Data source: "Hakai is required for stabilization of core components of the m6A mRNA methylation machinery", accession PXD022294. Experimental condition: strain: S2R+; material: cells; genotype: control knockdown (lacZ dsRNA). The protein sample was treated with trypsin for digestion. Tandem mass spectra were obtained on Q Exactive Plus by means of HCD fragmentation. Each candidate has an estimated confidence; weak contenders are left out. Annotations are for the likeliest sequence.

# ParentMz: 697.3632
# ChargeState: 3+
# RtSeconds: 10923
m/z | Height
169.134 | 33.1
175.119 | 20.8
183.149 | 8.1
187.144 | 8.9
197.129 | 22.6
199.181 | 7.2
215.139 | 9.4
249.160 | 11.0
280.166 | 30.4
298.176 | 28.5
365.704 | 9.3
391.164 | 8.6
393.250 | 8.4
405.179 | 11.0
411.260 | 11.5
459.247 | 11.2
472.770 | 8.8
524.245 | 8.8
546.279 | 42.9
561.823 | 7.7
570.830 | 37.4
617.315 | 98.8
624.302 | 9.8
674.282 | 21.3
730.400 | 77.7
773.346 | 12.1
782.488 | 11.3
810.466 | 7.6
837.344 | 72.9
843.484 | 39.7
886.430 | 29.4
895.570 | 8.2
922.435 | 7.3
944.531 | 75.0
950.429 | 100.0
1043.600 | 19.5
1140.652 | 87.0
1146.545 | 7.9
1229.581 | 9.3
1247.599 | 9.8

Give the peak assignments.
mz,ion
169.134,internal PV-CO
175.119,y1
187.144,internal TL-CO
197.129,internal PV
215.139,internal TL
280.166,internal PVT-H2O
298.176,internal PVT
365.704,y6^2
391.164,b3
411.260,internal IPVT
459.247,y3
472.770,y8^2
524.245,b9^2
546.279,y4
561.823,y10-H2O^2
570.830,y10^2
617.315,y5
624.302,b11^2
674.282,b6
730.400,y6
773.346,b7-CH4SO
837.344,b7
843.484,y7
886.430,b8-CH4SO
922.435,a8
944.531,y8
950.429,b8
1043.600,y9
1140.652,y10
1146.545,b10
1229.581,b11-H2O
1247.599,b11

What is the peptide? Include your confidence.
KM[Oxidation]DPEGYIPVTLIASFHR (prob. 99%)

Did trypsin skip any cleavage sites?
1 missed, following K1.

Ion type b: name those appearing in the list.
b3, b6, b7, b8, b9, b10 and b11.

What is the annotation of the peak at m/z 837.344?
The ion b7 accounts for m/z 837.344: the first 7 residues (KMDPEGY), charge 1+.

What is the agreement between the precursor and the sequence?
m/z (calc) = 697.3628; error = +0.5 ppm.